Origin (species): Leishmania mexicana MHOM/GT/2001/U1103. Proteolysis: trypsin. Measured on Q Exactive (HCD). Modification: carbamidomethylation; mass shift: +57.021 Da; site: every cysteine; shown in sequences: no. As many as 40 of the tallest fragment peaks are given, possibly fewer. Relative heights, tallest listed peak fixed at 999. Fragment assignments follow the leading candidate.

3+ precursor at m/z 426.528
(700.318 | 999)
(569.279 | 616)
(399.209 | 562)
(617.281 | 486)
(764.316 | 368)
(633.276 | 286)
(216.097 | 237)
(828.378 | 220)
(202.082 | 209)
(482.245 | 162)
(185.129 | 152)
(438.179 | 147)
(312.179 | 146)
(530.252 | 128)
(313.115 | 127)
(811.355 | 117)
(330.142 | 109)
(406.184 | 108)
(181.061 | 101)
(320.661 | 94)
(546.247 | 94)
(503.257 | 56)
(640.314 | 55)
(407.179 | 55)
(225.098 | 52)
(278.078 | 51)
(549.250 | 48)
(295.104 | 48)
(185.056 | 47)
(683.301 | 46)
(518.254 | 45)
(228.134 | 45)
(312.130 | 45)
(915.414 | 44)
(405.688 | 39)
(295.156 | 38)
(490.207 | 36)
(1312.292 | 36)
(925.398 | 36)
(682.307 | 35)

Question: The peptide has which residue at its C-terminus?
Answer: Residue: arginine (R).

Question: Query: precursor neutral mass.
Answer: The expression (m/z − 1.00728) × 3 evaluates to 1276.562 Da.

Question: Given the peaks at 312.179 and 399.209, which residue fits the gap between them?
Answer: Delta = 87.030; match: serine (S) (residue mass 87.032).

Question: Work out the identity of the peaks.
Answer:
mz,ion
185.13,b2
312.13,internal NSQ-H2O
312.18,y2
330.14,internal NSQ
399.21,y3
438.18,y7-NH3++
490.21,y8++
530.25,y4
617.28,y5
700.32,y6-CH4SO
764.32,y6
828.38,y7-CH4SO
915.41,y8-CH4SO

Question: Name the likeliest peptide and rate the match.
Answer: AINSQM(ox)SMSHR
Est. probability: 0.85
Not ruled out: AINSQMSM(ox)SHR, 0.15
The site of the modification is ambiguous.